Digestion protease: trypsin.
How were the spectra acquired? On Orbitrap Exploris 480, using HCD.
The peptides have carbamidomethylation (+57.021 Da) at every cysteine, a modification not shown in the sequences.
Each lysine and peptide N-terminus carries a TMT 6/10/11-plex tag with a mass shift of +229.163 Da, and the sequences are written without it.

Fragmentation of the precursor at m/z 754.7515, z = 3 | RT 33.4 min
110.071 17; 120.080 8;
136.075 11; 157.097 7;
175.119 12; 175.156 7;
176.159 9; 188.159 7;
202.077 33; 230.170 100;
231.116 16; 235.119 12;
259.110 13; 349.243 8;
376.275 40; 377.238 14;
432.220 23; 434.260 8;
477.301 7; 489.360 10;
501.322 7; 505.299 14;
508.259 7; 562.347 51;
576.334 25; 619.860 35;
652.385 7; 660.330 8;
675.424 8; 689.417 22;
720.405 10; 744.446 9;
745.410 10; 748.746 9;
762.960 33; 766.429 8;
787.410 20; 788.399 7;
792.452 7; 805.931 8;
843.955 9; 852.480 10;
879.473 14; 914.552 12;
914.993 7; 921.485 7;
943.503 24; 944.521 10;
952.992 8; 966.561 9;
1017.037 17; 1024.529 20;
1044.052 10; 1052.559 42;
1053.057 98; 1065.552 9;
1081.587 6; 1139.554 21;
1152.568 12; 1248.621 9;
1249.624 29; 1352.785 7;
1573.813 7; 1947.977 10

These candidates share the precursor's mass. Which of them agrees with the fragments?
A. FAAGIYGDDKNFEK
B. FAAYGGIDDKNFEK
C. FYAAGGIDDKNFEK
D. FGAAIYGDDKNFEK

Choice D (FGAAIYGDDKNFEK). b and y ion matches: 17 for A, 11 for B, 11 for C and 20 for D.

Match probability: 0.99
Interpreted peaks: 120.080 is imm. F, 136.075 is imm. Y, 230.170 is whole tag, 349.243 is a1, 376.275 is y1, 377.238 is b1, 434.260 is b2, 477.301 is a3, 505.299 is b3, 562.347 is y5^2, 576.334 is b4, 619.860 is y6^2, 652.385 is y3, 689.417 is b5, 748.746 is precursor-H2O^3, 766.429 is y4, 787.410 is y9^2, 805.931 is b11^2, 843.955 is y10^2, 852.480 is b6, 879.473 is b12^2, 914.993 is y12^2, 943.503 is y13^2, 1024.529 is b8, 1139.554 is b9, 1573.813 is y9